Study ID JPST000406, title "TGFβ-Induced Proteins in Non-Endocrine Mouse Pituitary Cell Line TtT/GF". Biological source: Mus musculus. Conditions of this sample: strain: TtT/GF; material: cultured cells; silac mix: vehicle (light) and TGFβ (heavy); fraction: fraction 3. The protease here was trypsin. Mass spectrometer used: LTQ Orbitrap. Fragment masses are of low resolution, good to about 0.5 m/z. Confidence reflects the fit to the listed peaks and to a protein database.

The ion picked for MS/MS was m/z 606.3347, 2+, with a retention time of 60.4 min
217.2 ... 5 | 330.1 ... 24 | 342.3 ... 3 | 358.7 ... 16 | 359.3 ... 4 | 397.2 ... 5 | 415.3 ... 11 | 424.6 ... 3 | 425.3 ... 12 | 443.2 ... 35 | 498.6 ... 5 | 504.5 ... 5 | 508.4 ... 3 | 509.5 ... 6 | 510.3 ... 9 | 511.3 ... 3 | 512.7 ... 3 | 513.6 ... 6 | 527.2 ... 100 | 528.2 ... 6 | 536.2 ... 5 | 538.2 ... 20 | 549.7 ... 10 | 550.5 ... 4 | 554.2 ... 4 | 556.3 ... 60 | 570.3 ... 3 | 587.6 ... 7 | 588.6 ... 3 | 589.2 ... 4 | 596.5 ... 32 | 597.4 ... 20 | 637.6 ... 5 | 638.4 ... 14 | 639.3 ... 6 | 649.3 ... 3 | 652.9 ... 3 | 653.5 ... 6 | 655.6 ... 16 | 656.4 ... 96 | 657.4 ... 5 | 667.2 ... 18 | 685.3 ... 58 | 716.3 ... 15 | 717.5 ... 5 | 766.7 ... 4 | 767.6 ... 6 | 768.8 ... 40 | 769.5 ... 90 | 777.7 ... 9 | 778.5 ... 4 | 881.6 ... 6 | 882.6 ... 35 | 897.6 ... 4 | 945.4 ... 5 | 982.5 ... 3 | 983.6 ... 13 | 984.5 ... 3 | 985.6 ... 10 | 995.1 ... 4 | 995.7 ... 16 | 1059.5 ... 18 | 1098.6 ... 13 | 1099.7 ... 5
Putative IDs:
1) TDLLLEPYNK[Label:13C(6)] [99%]
Modifications: a heavy SILAC label on K10
Chemical formula: C49[13C]6H88N12O18
Calculated mass: 1210.6541 Da
Precursor error: +0.6 ppm
Share of listed intensity explained: 65%
Fragment annotation: 527.2 y4, 656.4 y5, 769.5 y6, 882.6 y7, 995.7 y8, 217.2 b2, 330.1 b3, 443.2 b4, 556.3 b5, 685.3 b6, 945.4 b8, 1059.5 b9, 510.3 y4-NH3, 638.4 y5-H2O, 425.3 b4-H2O, 538.2 b5-H2O, 667.2 b6-H2O, 415.3 a4, 511.3 y4-NH3 isotope, 528.2 y4 isotope